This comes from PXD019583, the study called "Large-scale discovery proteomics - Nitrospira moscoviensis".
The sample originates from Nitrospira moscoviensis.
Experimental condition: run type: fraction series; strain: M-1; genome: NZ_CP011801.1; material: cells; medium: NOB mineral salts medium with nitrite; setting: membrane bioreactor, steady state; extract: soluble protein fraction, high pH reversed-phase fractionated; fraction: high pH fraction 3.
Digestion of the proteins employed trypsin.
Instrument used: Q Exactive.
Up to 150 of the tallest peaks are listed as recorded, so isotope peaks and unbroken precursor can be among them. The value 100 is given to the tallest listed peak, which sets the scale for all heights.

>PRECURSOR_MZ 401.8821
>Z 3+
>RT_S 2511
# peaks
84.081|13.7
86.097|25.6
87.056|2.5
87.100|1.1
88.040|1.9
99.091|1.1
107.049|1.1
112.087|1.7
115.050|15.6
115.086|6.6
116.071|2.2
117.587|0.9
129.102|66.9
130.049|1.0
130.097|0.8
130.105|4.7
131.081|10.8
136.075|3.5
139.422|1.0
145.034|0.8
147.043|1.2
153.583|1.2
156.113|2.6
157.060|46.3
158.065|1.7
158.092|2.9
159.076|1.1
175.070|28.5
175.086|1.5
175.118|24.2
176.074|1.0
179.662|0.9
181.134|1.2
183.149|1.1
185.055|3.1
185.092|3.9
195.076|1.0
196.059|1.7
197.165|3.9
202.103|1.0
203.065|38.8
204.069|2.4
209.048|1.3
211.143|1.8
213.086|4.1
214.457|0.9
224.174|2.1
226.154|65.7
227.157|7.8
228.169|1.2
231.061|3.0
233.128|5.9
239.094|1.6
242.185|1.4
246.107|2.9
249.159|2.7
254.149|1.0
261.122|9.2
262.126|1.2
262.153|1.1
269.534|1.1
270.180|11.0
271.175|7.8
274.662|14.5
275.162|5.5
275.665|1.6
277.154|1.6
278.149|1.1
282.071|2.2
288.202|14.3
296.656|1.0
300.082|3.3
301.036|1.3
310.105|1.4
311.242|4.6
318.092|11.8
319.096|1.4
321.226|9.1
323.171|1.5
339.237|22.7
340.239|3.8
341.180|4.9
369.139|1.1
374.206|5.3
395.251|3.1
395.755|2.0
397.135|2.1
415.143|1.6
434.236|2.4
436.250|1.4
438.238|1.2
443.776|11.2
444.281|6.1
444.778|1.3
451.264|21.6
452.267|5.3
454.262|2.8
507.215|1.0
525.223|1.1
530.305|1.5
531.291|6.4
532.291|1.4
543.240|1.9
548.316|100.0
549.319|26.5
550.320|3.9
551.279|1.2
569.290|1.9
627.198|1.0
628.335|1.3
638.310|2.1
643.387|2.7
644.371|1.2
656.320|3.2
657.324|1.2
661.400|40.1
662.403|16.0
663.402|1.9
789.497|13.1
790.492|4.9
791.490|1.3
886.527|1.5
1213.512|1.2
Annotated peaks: 175.12 y1 | 288.20 y2 | 451.26 y3 | 548.32 y4 | 274.66 y4²⁺ | 661.40 y5 | 789.50 y6 | 395.25 y6²⁺ | 443.78 y7²⁺ | 203.07 b2 | 318.09 b3 | 415.14 b4 | 543.24 b5 | 656.32 b6 | 158.09 y1-NH3 | 271.18 y2-NH3 | 434.24 y3-NH3 | 530.31 y4-H2O | 531.29 y4-NH3 | 644.37 y5-NH3 | 185.06 b2-H2O | 300.08 b3-H2O | 397.14 b4-H2O | 525.22 b5-H2O | 638.31 b6-H2O | 175.07 a2 | 183.15 int LP-CO | 185.09 int DP-CO | 211.14 int LP | 213.09 int DP | 226.15 int PK | 231.06 int DD | 233.13 int PY-CO | 242.19 int KL | 249.16 int YL-CO | 261.12 int PY | 277.15 int YL | 339.24 int PKL | 341.18 int DPK | 374.21 int LPY | 454.26 int DPKL | 84.08 K-NH3 immonium | 86.10 L/I immonium | 88.04 D immonium | 112.09 R-NH3 immonium | 136.08 Y immonium | 87.10 L/I immonium 13C | 176.07 a2 13C | 204.07 b2 13C | 227.16 int PK 13C | 262.13 int PY 13C | 275.16 y4²⁺ 13C | 275.67 y4²⁺ 13C2 | 319.10 b3 13C | 340.24 int PKL 13C | 395.76 y6²⁺ 13C | 444.28 y7²⁺ 13C | 444.78 y7²⁺ 13C2 | 452.27 y3 13C | 532.29 y4-NH3 13C | 549.32 y4 13C | 550.32 y4 13C2 | 657.32 b6 13C | 662.40 y5 13C | 663.40 y5 13C2
Ranked matches:
1. SDDPKLPYLR | 0.99
PTMs: none | Theoretical neutral mass: 1202.6295 Da | Explained intensity: 72% | Bond coverage: 8 of 9 | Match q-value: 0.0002 | Protein: DUF3209 domain-containing protein (NITMOv2_1591, A0A0K2GAP3) | Organism: Nitrospira moscoviensis | Measured neutral mass: 1202.624 Da | Order taken from the database: S1-D2